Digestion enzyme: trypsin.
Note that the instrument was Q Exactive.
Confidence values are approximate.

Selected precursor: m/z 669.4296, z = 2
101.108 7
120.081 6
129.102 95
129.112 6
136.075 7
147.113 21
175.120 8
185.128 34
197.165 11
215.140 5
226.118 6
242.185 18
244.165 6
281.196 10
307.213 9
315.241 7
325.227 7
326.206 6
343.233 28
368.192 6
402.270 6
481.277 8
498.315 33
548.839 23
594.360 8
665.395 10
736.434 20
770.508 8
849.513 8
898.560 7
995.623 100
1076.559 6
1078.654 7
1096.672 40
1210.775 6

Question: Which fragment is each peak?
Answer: 147.113: y(1)+, 402.270: y(4)+, 770.508: y(8)+, 898.560: y(10)+, 995.623: y(11)+, 498.315: y(11)++, 1096.672: y(12)+, 548.839: y(12)++, 242.185: b(2)+, 343.233: b(3)+, 1078.654: b(12)+, 129.102: y(1)-H2O+, 325.227: b(3)-H2O+, 326.206: b(3)-NH3+, 101.108: a(1)+, 315.241: a(3)+, 185.128: int AL, 215.140: int IT, 226.118: int PGA, 368.192: int PGAAA, 481.277: int PGAAAL

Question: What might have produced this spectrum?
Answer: KITPGAAALLAALK, probability 99%

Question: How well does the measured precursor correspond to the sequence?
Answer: The calculated m/z is 669.4294, so the error is +0.3 ppm.

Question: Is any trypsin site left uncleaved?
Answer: Uncut after K1; total 1.

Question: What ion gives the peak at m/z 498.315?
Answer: The ion at m/z 498.315 is y(11)++, corresponding to the last 11 residues (PGAAALLAALK), charge 2+.